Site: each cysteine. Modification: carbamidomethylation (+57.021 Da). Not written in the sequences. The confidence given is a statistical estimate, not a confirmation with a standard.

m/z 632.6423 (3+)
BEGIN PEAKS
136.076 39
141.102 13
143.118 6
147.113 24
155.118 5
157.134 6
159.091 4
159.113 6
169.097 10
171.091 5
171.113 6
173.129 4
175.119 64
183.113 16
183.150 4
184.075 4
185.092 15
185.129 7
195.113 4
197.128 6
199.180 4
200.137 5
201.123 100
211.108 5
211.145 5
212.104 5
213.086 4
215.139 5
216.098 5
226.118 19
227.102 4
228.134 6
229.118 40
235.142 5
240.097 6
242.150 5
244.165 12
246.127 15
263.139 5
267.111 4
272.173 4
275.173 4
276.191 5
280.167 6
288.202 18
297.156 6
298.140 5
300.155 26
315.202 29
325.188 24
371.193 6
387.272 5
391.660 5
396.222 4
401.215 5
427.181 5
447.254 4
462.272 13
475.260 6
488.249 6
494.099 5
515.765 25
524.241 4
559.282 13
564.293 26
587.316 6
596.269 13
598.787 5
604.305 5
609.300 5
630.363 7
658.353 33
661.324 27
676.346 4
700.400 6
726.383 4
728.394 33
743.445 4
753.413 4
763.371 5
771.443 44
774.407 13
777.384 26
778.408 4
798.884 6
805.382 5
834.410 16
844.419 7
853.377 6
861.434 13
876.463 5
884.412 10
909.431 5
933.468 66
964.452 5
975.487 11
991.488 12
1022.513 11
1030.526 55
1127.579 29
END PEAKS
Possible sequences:
1. DLAALGDKVNSLGETAQR with a calcium ion in place of two protons (+37.947 Da); the site is not settled (confidence 0.90)
From protein: Spectrin alpha chain, non-erythrocytic 1 (Sptan1, P16546) | Observed mass: 1894.905 Da
Labelled peaks: 175.12 [y1]; 201.12 [a2]; 211.11 [b2-H2O]; 229.12 [b2]; 242.15 [ALG internal]; 300.16 [b3]; 371.19 [b4]; 475.26 [y4]; 488.25 [y9²⁺]; 604.31 [y5]; 609.30 [b12-H2O²⁺]; 661.32 [y6]; 763.37 [y14²⁺]; 774.41 [y7]; 798.88 [y15²⁺]; 834.41 [y16²⁺]; 844.42 [y8-NH3]; 861.43 [y8]; 975.49 [y9]

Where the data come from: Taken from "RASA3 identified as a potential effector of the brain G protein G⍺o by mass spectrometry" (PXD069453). The sample comes from Mus musculus. Conditions of this sample: material: whole brain lysate immunoprecipitate; treatment: anti-Gαo IP, GTPγS; dose: 100 µM nucleotide; extract: gel plug in-gel tryptic digest. The proteins were cleaved with trypsin. Data acquired on Q Exactive Plus.